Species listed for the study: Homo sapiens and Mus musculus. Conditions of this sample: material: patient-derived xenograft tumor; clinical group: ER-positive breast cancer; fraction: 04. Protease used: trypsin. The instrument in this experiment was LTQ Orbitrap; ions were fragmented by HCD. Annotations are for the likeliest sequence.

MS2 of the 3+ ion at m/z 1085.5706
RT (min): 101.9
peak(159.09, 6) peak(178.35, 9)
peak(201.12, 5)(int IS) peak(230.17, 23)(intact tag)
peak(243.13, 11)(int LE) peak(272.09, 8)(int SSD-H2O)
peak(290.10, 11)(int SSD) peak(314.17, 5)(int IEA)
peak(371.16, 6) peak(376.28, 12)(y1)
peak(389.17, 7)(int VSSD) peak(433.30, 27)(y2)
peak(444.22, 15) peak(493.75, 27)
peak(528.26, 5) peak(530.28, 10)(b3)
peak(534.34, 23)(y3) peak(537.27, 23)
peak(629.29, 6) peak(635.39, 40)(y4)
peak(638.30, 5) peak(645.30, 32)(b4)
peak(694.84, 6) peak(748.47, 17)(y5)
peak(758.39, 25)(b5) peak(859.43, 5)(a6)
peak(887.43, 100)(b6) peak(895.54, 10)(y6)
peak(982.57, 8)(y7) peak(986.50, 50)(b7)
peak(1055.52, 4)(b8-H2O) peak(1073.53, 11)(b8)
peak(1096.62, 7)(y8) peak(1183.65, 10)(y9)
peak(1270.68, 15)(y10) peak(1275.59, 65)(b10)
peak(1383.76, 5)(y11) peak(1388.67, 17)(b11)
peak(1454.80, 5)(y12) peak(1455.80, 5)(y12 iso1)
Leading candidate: (tmt)-NADDLEVSSDIIEAVAISSNSFITTGK(tmt)
Conf.: firm
Modified residues: a TMT 6/10/11-plex tag on the N-terminus and a TMT 6/10/11-plex tag on K27; Formula: C135[13C]8H234N32[15N]2O51; Theoretical neutral mass: 3253.6971 Da; Matched intensity: 84%; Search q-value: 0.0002; Protein: Lipopolysaccharide-responsive and beige-like anchor protein (LRBA, P50851); Taxon: Homo sapiens; Measured neutral mass: 3253.690 Da